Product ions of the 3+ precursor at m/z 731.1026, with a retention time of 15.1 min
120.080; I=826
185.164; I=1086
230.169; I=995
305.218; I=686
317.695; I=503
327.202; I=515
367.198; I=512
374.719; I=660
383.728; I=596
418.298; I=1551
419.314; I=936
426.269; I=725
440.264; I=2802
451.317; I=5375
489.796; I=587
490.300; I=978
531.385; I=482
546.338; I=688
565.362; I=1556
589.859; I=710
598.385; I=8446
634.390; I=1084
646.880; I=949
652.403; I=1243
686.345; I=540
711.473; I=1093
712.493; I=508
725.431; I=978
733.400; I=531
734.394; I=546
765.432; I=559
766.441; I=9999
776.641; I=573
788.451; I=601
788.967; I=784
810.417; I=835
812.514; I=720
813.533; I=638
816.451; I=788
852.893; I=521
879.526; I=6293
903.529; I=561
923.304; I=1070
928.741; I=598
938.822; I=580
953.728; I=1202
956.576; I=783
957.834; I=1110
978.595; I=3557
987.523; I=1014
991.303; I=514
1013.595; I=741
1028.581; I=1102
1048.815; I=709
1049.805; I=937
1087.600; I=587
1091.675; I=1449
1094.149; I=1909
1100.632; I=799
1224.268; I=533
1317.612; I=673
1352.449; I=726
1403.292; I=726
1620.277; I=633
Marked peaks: 451.317 (y1 +K(+304.21)), 598.385 (y2 +F), 711.473 (y3 +L), 812.514 (y4 +T), 956.576 (y6 +GS), 1013.595 (y7 +G), 1100.632 (y8 +S), 418.298 (b1 +(+304.21)-L), 565.362 (b2 +F), 652.403 (b3 +S), 766.441 (b4 +N), 879.526 (b5 +I), 978.595 (b6 +V), 1091.675 (b7 +L), 634.390 (b3-H2O), 725.431 (prec-NH3 3+), 327.202 (internal-NIV), 120.080 (imm. F)
First choice: (+304.21)-LFSNIVLSGGSTLFK(+304.21), probability 99%
Calculated monoisotopic mass: 2190.2909 Da
Precursor error: -2.3 ppm
Explained intensity: 56%
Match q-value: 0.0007
Organism: Homo sapiens
Cleavage: one end was not made by the enzyme
Order not shown by the fragments: G10-S11

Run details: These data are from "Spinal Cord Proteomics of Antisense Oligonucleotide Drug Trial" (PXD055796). Origin (species): Homo sapiens. The sample: run type: fraction series; material: spinal cord tissue; extract: high-pH reversed-phase peptide fraction; fraction: 62. Digestion was done with trypsin. Fragmentation by HCD; spectra measured on Orbitrap Astral.